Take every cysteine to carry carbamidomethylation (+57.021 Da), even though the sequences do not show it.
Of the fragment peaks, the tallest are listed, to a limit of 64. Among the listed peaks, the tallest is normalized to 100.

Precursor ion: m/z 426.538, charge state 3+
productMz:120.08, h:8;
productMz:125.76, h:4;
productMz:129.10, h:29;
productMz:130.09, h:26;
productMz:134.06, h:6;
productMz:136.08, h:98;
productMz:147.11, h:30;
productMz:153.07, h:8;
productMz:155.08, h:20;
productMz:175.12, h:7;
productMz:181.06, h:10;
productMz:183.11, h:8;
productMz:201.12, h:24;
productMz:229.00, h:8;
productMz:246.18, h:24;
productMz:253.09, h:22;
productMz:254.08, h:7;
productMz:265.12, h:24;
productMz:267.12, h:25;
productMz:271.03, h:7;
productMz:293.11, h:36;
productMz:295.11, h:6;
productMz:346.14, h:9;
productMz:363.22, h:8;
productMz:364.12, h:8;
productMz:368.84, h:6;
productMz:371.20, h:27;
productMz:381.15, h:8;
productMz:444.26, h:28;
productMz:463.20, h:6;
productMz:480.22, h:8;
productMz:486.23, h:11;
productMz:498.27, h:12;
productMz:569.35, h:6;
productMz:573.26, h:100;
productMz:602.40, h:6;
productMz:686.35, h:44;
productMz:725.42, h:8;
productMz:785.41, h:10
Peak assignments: 147.11 (y(1) +K), 371.20 (y(3) +SH), 486.23 (y(4) +D), 573.26 (y(5) +S), 686.35 (y(6) +L), 785.41 (y(7) +V), 129.10 (y(1)-H2O), 130.09 (y(1)-NH3), 346.14 (b(3)-H2O), 183.11 (internal LS-H2O), 201.12 (internal LS), 265.12 (internal YE-CO), 293.11 (internal YE), 136.08 (Imm-Y)
First choice: EAYEVLSDSHK
Certainty: 99%
Bond coverage: 6 of 10; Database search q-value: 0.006

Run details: Species listed for the study: Spodoptera frugiperda and Trichoplusia ni. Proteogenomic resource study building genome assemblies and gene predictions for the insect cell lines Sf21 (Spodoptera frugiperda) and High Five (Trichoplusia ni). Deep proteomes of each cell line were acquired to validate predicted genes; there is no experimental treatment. Sample conditions: strain: High Five; material: cells; extract: tryptic peptides, high pH reversed-phase prefractionated; method: MaxQuant Andromeda peak list, HCD FTMS. Protease used: trypsin. Fragment peaks have been charge-reduced to 1+ wherever their charge could be determined.